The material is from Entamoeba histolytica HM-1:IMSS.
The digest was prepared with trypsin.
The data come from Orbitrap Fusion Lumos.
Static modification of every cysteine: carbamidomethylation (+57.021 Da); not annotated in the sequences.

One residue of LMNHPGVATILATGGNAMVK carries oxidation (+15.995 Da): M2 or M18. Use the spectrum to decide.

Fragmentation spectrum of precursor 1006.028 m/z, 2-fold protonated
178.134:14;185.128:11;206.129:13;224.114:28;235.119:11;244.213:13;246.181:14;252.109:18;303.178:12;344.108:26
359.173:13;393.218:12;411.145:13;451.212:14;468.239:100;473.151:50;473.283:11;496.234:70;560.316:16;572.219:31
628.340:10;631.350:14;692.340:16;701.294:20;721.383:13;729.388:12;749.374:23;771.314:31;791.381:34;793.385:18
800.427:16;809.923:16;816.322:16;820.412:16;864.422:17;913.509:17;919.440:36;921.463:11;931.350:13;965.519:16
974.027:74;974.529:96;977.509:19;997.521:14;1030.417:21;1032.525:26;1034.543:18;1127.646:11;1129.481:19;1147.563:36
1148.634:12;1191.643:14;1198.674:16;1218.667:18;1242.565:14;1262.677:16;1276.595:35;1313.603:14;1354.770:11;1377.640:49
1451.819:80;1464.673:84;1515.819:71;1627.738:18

The site of modification is M18; the peptide is LMNHPGVATILATGGNAM[Oxidation]VK. M18 fits b_4 at 496.234, b_7 at 749.374 and y_16 at 1515.819; the alternative, M2, fails to.

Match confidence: high, 99%
Ion assignments: a_4 (468.239), precursor-CH4SO++ isotope (974.529), y_16-CH4SO (1451.819), precursor-CH4SO++ (974.027), y_16 (1515.819), b_4 (496.234), b_7 (749.374), y_10 (977.509), b_10 (1034.543), b_12 (1218.667), y_8 (793.385), y_9 (864.422), y_10-CH4SO (913.509), b_8 (820.412), y_13-CH4SO (1198.674), y_7 (692.340), y_9-CH4SO (800.427), b_17++ (809.923), y_13 (1262.677), precursor-NH3++ (997.521), y_12 (1191.643), y_2 (246.181), a_7 (721.383), b_3 (359.173), y_3 (393.218), y_8-CH4SO (729.388), y_12-CH4SO (1127.646), b_9 (921.463), y_15-CH4SO (1354.770), y_7-CH4SO (628.340)